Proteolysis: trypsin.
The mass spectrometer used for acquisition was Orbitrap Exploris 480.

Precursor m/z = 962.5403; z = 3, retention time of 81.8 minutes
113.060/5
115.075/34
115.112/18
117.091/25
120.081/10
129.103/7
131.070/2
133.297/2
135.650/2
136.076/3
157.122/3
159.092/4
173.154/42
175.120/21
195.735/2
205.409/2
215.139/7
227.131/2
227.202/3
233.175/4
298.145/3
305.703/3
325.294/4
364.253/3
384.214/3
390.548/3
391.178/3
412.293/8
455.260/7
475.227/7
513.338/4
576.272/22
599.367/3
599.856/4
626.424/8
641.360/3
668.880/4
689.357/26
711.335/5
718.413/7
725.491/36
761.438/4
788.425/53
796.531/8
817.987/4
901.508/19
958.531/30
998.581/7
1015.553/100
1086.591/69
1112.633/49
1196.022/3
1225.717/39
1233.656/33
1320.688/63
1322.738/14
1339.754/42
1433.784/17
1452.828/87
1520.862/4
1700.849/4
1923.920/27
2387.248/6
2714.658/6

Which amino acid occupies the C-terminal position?
Residue: arginine (R).

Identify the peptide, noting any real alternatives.
KGLITLVASDNLNLLSFAGGIVITANDR
How sure: secure, 99%

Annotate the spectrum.
120.081 [F immonium] | 175.120 [y1] | 215.139 [int(IT)] | 412.293 [b4] | 455.260 [int(NLNL)] | 475.227 [y4] | 513.338 [b5] | 576.272 [y5] | 626.424 [b6] | 689.357 [y6] | 718.413 [b14-NH3^2+] | 725.491 [b7] | 788.425 [y7] | 796.531 [b8] | 817.987 [b16-H2O^2+] | 901.508 [y8] | 958.531 [y9] | 998.581 [b10] | 1015.553 [y10] | 1086.591 [y11] | 1112.633 [b11] | 1225.717 [b12] | 1233.656 [y12] | 1320.688 [y13] | 1322.738 [b13-NH3] | 1339.754 [b13] | 1433.784 [y14] | 1452.828 [b14]

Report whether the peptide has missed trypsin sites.
1 missed, following K1.

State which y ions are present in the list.
y1, y4, y5, y6, y7, y8, y9, y10, y11, y12, y13 and y14.

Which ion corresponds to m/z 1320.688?
Peak m/z 1320.688 -> y13: the last 13 residues (SFAGGIVITANDR), charge 1+.

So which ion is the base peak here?
m/z 1015.553: y10, the last 10 residues (GGIVITANDR), charge 1+.